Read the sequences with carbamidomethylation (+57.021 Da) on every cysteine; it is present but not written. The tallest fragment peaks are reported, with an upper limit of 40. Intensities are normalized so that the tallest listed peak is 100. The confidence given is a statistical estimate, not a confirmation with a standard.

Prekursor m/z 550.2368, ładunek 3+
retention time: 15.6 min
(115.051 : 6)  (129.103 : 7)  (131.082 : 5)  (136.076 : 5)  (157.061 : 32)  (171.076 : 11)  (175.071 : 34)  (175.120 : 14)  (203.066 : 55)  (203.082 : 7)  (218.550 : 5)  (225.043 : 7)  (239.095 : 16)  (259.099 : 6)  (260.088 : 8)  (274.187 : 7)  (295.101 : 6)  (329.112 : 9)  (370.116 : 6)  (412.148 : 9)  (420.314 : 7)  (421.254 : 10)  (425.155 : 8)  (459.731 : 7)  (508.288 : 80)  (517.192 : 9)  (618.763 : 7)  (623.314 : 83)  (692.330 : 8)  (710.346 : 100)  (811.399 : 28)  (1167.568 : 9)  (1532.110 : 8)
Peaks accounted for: y1 at 175.120, y2 at 274.187, y3 at 421.254, y4 at 508.288, y5 at 623.314, y6 at 710.346, y7 at 811.399, b2 at 203.066, b3 at 260.088, y6-H2O at 692.330, b4-H2O at 329.112, b6-H2O at 517.192, a2 at 175.071
Top hit: SDGSTSSDTTSN[Deamidated]SFVR
Estimated confidence: almost certain, 99%
Calculated monoisotopic mass: 1647.6860 Da
Precursor error: +1.6 ppm
Explained intensity: 72%
Observed mass: 1647.689 Da

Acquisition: Sample: Homo sapiens. The peptides result from digestion with trypsin. Fragmented using HCD.